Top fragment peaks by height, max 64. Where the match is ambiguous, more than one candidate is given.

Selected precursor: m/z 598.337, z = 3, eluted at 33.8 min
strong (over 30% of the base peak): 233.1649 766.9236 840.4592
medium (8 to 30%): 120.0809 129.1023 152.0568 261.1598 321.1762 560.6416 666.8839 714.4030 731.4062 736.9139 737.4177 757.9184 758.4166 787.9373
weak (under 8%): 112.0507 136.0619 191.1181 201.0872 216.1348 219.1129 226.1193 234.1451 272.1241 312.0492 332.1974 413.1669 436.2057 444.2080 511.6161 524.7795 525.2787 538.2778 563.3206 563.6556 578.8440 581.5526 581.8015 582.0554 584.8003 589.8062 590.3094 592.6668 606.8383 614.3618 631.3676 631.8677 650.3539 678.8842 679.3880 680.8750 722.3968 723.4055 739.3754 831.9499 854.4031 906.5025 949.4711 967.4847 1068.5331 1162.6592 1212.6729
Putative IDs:
1. LFAEAVQKSRKVDSKS (confidence 99%)
Mods: none; Elemental formula: C78H133N23O25; Matched intensity: 68%; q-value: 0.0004; Neutral mass: 1791.989 Da; Residues whose order the peaks leave open: Q7-K8, S9-V12, K15-S16
Peak labels: {"y2": 234.1451, "y3": 321.1762, "y4": 436.2057, "y8": 906.5025, "y10": 1162.6592, "y11^2": 631.3676, "y12^2": 666.8839, "y13^2": 731.4062, "y14^2": 766.9236, "y14^3": 511.6161, "y15^2": 840.4592, "y15^3": 560.6416, "b2": 261.1598, "b3": 332.1974, "b13^2": 736.9139, "y2-18": 216.1348, "y13-18^2": 722.3968, "y14-18^2": 757.9184, "y14-17^2": 758.4166, "y15-17^2": 831.9499, "a2": 233.1649, "precursor-17^3": 592.6668, "int. FA-28": 191.1181, "int. AE": 201.0872, "int. FA": 219.1129, "int. AEA": 272.1241, "F immonium": 120.0809, "y11^2 M+1": 631.8677, "b13^2 M+1": 737.4177}

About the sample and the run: Organism: Homo sapiens. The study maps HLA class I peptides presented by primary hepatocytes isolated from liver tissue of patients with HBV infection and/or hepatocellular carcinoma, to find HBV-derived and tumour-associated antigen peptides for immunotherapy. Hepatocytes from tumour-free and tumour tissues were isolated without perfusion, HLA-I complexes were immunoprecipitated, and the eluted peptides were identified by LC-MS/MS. Sample conditions: extract: HLA-I bound peptides (immunoprecipitation). The analysis was done without digesting the sample with a protease. Fragmentation was carried out by HCD, with Orbitrap Fusion Lumos as the instrument.